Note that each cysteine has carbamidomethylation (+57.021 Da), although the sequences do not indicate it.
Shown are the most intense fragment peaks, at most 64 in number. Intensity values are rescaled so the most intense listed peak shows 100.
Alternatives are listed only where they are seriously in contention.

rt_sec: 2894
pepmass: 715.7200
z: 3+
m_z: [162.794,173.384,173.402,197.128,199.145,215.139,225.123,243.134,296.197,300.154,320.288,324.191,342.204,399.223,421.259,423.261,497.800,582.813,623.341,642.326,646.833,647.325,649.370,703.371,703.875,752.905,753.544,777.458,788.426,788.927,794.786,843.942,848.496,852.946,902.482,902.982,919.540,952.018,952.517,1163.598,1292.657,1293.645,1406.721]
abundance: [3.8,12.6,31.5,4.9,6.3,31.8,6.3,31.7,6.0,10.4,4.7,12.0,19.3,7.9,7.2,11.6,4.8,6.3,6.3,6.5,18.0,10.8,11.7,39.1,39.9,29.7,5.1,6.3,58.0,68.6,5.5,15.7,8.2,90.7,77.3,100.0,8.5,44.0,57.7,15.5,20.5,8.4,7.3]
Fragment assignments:
421.259,y3
649.370,y5
777.458,y6
848.496,y7
919.540,y8
1163.598,y10
1292.657,y11
646.833,y11^2
703.371,y12^2
752.905,y13^2
788.426,y14^2
852.946,y15^2
902.482,y16^2
952.018,y17^2
243.134,b2
342.204,b3
843.942,y15-H2O^2
225.123,b2-H2O
324.191,b3-H2O
423.261,b4-H2O
623.341,b6-H2O
215.139,a2
199.145,internal-VV
300.154,internal-VEA
399.223,internal-VVEA
703.875,y12^2 13C
788.927,y14^2 13C
902.982,y16^2 13C
952.517,y17^2 13C
Matches:
#1 ELVVEAVIEDEAAKLDVFR (confidence 99%)
Monoisotopic mass: 2144.1365 Da
Matched intensity: 88%
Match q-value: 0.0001

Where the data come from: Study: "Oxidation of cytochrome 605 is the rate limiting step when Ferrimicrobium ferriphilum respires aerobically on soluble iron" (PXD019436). Sample source (organism): Ferrimicrobium acidiphilum DSM 19497. Sample conditions: run type: fraction series; strain: DSM 19497; material: cells; fraction: basic reverse phase fraction 09. Cleaved with trypsin. Note that the data were acquired on Orbitrap Fusion with HCD fragmentation.